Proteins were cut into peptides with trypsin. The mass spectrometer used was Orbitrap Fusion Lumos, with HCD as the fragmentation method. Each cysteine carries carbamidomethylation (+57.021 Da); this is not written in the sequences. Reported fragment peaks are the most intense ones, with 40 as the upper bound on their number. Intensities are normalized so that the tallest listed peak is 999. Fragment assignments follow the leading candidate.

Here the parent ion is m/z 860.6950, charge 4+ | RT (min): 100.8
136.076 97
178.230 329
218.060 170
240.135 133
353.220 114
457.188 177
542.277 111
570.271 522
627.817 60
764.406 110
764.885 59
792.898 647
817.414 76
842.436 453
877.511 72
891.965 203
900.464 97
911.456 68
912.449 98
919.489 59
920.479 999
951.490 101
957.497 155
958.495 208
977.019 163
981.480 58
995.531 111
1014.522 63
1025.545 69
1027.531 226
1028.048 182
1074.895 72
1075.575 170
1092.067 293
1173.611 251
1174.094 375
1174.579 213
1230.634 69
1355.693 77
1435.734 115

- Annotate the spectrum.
  912.449: y(7)
1025.545: y(8) +L
627.817: y(10)++ +TQ
1355.693: y(11) +T
792.898: y(14)++ +GAT
842.436: y(15)++ +V
891.965: y(16)++ +V
920.479: y(17)++ +G
977.019: y(18)++ +L
1027.531: y(19)++ +T
1092.067: y(20)++ +E
1173.611: y(21)++ +Y
1435.734: y(26)++
957.497: y(26)+++
1074.895: y(30)+++
218.060: b(2) +GC
457.188: b(5) +PAA
570.271: b(6) +L
981.480: b(10)
911.456: y(17)-H2O++
542.277: a(6)
240.135: int PAA
353.220: int PAAL
136.076: Y immonium

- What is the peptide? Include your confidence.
  - GCPAALPLSNLYETLGVVGATTTQLYTDRTEK	near certain

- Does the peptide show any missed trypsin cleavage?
  Missed cleavages: 1; C-terminal to R29.